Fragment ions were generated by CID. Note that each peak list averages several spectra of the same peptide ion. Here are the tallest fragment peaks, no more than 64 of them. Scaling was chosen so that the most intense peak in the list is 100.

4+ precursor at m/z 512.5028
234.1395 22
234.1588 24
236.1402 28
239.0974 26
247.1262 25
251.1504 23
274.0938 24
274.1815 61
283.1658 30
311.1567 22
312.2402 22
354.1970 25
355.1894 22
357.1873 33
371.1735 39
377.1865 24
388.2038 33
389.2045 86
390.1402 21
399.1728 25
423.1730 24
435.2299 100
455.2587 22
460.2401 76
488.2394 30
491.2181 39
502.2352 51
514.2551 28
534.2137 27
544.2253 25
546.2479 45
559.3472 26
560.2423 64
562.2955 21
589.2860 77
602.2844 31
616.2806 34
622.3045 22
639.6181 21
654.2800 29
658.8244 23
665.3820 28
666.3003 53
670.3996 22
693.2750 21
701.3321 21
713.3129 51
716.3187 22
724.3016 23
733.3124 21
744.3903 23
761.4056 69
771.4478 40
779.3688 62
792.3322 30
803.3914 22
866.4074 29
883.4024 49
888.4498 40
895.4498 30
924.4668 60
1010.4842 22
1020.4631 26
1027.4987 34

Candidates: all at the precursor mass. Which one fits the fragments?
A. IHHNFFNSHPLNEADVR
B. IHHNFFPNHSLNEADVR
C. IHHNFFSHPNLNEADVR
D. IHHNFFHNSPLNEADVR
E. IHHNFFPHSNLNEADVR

C. b and y ion matches: 8 for A, 8 for B, 12 for C, 8 for D and 8 for E.

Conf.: 99%
Annotation: 389.2045 [y(3)]; 589.2860 [y(5)]; 460.2401 [y(4)]; 274.1815 [y(2)]; 502.2352 [b(4)]; 883.4024 [b(7)]; 616.2806 [b(10)++]; 1027.4987 [y(9)]; 388.2038 [b(3)]; 514.2551 [y(9)++]; 1020.4631 [b(8)]; 399.1728 [int. HNF]; 251.1504 [b(2)]; 1010.4842 [y(9)-NH3]